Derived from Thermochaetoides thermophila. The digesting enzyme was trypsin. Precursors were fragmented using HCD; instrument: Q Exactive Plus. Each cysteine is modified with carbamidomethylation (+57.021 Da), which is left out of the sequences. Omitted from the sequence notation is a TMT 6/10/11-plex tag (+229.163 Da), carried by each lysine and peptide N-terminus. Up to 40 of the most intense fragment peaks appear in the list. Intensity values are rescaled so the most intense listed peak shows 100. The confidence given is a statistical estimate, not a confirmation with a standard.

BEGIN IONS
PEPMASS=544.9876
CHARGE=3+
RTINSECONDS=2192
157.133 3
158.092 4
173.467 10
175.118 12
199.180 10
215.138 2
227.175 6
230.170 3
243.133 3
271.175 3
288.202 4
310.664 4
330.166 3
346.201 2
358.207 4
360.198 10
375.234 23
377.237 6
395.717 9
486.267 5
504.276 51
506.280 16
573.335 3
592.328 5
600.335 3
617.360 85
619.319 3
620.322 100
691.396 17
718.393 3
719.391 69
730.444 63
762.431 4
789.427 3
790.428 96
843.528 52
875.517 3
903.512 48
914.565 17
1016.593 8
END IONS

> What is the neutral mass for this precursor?
Neutral mass: 1631.941 Da; formula: (m/z − 1.00728) × 3.

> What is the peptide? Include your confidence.
FENVALLLESLR (confidence 0.99)

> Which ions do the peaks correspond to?
158.092 (y1-NH3), 175.118 (y1), 199.180 (LL-CO internal), 215.138 (LE-CO internal), 227.175 (LL internal), 230.170 (whole tag), 243.133 (LE internal), 271.175 (y2-NH3), 288.202 (y2), 330.166 (LES internal), 358.207 (y3-NH3), 375.234 (y3), 377.237 (b1), 486.267 (y4-H2O), 504.276 (y4), 506.280 (b2), 592.328 (a3), 600.335 (y5-NH3), 617.360 (y5), 620.322 (b3), 691.396 (a4), 719.391 (b4), 730.444 (y6), 762.431 (a5), 790.428 (b5), 843.528 (y7), 875.517 (a6), 903.512 (b6), 914.565 (y8), 1016.593 (b7)

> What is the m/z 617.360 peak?
m/z 617.360 corresponds to y5, i.e. the last 5 residues (LESLR), charge 1+.

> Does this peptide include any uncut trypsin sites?
Missed cleavages: none.